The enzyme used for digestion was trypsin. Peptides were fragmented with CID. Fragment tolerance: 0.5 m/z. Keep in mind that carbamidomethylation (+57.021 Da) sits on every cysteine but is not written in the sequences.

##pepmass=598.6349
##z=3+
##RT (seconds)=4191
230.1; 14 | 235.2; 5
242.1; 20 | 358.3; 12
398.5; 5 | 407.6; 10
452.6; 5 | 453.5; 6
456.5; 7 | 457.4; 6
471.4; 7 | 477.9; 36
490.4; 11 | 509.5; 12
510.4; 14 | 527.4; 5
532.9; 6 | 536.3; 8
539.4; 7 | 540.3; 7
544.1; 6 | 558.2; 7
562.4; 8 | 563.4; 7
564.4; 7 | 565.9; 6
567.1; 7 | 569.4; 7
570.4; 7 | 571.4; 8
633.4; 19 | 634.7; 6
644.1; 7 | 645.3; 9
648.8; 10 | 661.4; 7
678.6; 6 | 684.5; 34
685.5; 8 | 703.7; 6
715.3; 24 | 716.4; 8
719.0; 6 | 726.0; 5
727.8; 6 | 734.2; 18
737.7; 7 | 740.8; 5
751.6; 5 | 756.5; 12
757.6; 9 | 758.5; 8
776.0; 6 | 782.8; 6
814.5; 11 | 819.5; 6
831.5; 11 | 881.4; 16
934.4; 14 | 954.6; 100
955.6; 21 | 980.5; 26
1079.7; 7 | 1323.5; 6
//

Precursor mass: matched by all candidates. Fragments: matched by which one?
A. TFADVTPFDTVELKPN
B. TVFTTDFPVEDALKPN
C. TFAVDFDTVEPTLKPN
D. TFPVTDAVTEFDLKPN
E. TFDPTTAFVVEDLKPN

It is E, TFDPTTAFVVEDLKPN. Matches among the b and y ions: 7 for A, 6 for B, 7 for C, 8 for D and 16 for E.

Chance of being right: 99%
Assigned peaks: b9 = 980.5, y6 = 715.3, b7 = 734.2, b8 = 881.4, y2 = 230.1, y3 = 358.3, b15++ = 831.5, y7 = 814.5, b6-H2O = 645.3, b10++ = 540.3, y4 = 471.4, y5-NH3 = 569.4, b12 = 1323.5, b13++ = 719.0